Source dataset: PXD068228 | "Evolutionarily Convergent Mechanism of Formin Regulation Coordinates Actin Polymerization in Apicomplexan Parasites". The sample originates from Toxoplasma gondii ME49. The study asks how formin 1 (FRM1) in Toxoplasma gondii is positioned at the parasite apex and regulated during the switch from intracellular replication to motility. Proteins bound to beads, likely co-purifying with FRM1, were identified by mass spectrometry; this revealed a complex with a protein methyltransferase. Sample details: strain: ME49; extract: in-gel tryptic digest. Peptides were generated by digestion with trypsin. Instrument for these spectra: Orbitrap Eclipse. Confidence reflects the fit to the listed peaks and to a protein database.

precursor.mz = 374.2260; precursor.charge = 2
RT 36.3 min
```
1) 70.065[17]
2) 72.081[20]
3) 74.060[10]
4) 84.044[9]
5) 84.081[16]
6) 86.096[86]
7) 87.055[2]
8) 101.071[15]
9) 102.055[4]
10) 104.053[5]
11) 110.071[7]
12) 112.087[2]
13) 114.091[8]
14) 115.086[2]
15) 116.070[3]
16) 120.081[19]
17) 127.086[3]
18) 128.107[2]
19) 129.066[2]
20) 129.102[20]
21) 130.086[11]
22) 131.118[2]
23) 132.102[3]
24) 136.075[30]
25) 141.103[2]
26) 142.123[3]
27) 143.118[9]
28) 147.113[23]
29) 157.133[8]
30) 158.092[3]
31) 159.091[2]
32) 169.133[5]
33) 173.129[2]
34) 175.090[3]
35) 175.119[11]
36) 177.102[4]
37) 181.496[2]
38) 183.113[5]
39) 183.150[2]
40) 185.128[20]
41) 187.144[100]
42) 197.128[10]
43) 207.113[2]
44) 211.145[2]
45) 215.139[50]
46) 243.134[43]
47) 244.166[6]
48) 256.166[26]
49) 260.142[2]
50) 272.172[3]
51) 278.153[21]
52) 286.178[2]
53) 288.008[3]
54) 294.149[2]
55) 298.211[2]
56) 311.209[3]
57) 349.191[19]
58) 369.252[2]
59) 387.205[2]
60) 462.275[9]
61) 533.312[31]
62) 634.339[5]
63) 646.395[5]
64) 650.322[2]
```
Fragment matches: a1 at 74.060, imm K-17 at 84.081, imm L/I at 86.096, imm M at 104.053, y1-18 at 129.102, y1-17 at 130.086, y1 at 147.113, internal-LA-28 at 157.133, internal-LA at 185.128, a2 at 187.144, b2-18 at 197.128, b2 at 215.139, internal-ALA at 256.166, y2-18 at 260.142, y2 at 278.153, b3 at 286.178, internal-LAL at 298.211, y3 at 349.191, internal-LALA at 369.252, internal-ALAM at 387.205, y4 at 462.275, y5 at 533.312, y6 at 646.395
Sequences that fit:
#1 TLALAMK [very high, 99%]
Modified residues: none; Elemental formula: C33H62N8O9S; Calculated mass: 746.4360 Da; Precursor error: +1.9 ppm; Explained intensity: 64%; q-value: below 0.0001; Precursor neutral mass: 746.437 Da; Order not fixed by the main ion series: none